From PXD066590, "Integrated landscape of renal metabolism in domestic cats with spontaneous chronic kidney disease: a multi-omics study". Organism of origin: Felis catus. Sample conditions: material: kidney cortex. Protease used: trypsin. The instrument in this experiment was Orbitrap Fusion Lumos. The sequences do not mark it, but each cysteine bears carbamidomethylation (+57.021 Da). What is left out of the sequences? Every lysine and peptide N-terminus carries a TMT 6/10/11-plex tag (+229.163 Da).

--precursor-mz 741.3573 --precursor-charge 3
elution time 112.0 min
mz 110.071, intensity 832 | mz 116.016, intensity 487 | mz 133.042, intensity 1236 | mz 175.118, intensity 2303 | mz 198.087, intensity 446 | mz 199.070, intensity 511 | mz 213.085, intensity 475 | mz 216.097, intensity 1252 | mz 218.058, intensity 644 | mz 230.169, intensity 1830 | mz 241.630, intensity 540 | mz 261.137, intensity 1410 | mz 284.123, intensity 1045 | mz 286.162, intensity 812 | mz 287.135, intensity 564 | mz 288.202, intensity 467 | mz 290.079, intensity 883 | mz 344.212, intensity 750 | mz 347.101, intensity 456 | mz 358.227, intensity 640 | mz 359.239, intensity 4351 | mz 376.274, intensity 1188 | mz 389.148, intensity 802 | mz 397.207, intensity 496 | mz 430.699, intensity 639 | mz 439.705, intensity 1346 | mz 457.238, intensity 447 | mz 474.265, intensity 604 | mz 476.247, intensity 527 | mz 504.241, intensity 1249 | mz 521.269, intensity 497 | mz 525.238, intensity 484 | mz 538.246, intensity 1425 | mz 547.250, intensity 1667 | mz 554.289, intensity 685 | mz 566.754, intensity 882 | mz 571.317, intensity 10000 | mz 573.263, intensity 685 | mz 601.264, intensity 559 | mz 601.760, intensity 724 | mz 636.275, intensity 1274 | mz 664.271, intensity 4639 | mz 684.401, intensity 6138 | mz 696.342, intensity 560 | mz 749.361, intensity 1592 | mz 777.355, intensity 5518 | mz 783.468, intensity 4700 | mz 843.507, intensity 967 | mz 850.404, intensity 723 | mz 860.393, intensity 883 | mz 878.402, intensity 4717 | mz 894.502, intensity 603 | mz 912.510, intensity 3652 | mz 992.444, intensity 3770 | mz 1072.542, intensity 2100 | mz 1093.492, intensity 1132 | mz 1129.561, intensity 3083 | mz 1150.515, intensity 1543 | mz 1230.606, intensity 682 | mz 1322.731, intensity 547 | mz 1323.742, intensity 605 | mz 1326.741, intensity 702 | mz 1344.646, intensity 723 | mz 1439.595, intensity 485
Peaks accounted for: {"571.317": "y5", "684.401": "y6", "777.355": "b4", "878.402": "b5", "783.468": "y7", "664.271": "b3", "359.239": "y3", "992.444": "b6", "912.510": "y8", "1129.561": "y10", "175.118": "y1", "1072.542": "y9", "230.169": "whole tag", "749.361": "a4", "1150.515": "b8", "636.275": "a3", "216.097": "internal TN", "504.241": "b2", "133.042": "Imm-C(cam)", "1093.492": "b7", "284.123": "internal PDA", "860.393": "b5-H2O", "290.079": "internal CE", "286.162": "y5²⁺", "389.148": "internal CEV", "344.212": "b1", "850.404": "a5", "1344.646": "y12", "554.289": "y5-NH3", "1230.606": "y11", "218.058": "internal GC", "474.265": "y4", "894.502": "y8-H2O", "476.247": "a2", "397.207": "internal LPDA", "1439.595": "b10", "213.085": "internal PD", "288.202": "y2", "347.101": "internal GCE", "457.238": "y4-NH3", "198.087": "internal TN-H2O"}
Top hit: NCCLTNTGCEVLPDALR, 0.99
Mods: only the fixed ones | Mass error: +0.4 ppm | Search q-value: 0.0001 | Measured neutral mass: 2221.050 Da